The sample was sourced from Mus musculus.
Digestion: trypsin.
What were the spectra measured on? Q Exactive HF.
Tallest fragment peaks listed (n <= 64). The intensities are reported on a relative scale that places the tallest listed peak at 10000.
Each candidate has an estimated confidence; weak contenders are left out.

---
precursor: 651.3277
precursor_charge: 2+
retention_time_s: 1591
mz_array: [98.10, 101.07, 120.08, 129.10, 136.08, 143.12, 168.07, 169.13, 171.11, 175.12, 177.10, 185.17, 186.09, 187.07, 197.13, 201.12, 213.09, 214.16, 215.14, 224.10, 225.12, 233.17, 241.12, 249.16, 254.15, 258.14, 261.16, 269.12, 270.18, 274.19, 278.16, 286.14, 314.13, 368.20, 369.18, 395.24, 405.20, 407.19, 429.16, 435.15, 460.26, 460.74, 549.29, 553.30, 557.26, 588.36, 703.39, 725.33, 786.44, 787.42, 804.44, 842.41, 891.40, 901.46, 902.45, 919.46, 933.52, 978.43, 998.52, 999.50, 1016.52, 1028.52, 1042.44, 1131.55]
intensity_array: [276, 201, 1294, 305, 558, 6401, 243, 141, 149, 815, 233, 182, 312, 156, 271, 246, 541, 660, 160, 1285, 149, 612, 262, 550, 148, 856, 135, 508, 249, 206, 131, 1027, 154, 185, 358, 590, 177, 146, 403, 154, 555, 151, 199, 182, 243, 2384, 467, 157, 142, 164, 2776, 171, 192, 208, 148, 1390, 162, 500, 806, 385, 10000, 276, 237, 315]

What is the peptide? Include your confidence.
[Carbamidomethyl]-LDPDTDKWVR
Estimated probability: 0.85

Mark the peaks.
[(143.12, "a1"), (171.11, "b1"), (175.12, "y1"), (213.09, "DP internal"), (258.14, "a2"), (274.19, "y2"), (286.14, "b2"), (314.13, "PDT internal"), (429.16, "DPDT internal"), (460.26, "y3"), (557.26, "PDTDK internal"), (588.36, "y4"), (703.39, "y5"), (804.44, "y6"), (901.46, "y7-H2O"), (919.46, "y7"), (998.52, "y8-H2O"), (1016.52, "y8"), (1131.55, "y9")]